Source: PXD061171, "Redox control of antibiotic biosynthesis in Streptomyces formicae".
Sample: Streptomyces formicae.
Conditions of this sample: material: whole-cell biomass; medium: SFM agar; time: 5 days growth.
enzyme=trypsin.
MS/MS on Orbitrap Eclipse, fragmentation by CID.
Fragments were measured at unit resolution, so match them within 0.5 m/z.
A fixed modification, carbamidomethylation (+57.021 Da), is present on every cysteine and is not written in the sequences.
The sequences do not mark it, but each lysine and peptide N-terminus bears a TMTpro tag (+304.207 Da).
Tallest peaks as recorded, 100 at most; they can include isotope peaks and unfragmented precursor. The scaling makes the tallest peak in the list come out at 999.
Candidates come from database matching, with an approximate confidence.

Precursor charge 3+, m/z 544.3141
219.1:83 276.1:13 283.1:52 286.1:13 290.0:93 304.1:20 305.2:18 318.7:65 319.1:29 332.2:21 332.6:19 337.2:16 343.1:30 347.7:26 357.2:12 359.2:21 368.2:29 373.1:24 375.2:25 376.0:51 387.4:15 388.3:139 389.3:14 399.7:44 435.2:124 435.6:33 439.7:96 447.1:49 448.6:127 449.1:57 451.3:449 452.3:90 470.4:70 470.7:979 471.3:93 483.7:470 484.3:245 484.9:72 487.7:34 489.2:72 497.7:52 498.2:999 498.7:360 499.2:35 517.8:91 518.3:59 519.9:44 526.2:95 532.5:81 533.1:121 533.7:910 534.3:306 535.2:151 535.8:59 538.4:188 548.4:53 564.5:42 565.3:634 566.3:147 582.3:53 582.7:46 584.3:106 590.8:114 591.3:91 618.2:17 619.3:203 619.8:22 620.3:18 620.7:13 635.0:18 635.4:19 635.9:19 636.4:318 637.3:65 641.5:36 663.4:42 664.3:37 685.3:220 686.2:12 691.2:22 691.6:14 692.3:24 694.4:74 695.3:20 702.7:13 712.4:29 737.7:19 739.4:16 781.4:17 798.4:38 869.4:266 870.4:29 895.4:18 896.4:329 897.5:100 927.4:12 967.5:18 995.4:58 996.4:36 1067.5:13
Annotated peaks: [(439.7, "b_5-H2O²⁺"), (448.6, "b_5²⁺"), (451.3, "y_1"), (452.3, "y_1 isotope"), (498.2, "b_6²⁺"), (533.7, "b_7²⁺"), (538.4, "precursor-H2O³⁺"), (565.3, "y_2"), (566.3, "y_2 isotope"), (619.3, "y_3-NH3"), (636.4, "y_3"), (637.3, "y_3 isotope"), (694.4, "b_3"), (695.3, "b_3 isotope"), (896.4, "b_5"), (897.5, "b_5 isotope"), (995.4, "b_6"), (996.4, "b_6 isotope")]
Suggested sequence: EIFSDVANK [confident]
Theoretical neutral mass: 1629.9223 Da
Cleavages seen: 5 of 8
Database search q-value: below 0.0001
Order taken from the database: E1-F3, S4-D5